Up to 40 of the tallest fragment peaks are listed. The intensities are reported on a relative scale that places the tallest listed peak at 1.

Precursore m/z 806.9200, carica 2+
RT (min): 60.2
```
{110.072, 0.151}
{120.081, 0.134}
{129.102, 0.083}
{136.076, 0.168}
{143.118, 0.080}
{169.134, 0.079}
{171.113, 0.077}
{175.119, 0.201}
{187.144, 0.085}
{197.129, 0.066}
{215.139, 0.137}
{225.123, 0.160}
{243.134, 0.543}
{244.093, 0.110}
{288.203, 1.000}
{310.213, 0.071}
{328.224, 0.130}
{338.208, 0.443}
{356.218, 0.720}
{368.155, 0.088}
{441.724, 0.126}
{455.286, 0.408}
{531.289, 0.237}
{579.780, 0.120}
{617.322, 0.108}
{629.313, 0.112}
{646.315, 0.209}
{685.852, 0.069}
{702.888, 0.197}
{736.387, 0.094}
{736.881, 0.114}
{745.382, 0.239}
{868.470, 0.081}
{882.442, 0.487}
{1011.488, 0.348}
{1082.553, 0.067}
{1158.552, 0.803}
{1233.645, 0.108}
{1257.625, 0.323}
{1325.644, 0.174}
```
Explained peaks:
- 175.119: y1 +R
- 288.203: y2 +L
- 531.289: y4 +QD
- 646.315: y5 +D
- 745.382: y6 +V
- 882.442: y7 +H
- 441.724: y7(2+)
- 1011.488: y8 +E
- 1158.552: y9 +F
- 579.780: y9(2+)
- 1257.625: y10 +V
- 629.313: y10(2+)
- 685.852: y11(2+) +L
- 736.387: y12(2+) +T
- 243.134: b2 +[Acetyl]-VT
- 356.218: b3 +L
- 455.286: b4 +V
- 1082.553: b9
- 1325.644: b11 +QD
- 225.123: b2-H2O
- 338.208: b3-H2O
- 215.139: a2
- 328.224: a3
- 244.093: int. DQ
- 110.072: immonium H
- 120.081: immonium F
ID: [Acetyl]-VTLVFEHVDQDLR
Confidence: very high, 99%
Not ruled out: none
Mods: acetylation on the N-terminus
Monoisotopic mass: 1611.8257 Da
Share of listed intensity explained: 84%
Bond coverage: 11 of 12
Protein: Cyclin-dependent kinase 4 (CDK4, P11802)
Residues: 89-101
Protein's organism: Homo sapiens
Order taken from the database: Q10-D11

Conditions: The sample derives from Homo sapiens. Cleavage enzyme: trypsin. Fragmentation by HCD.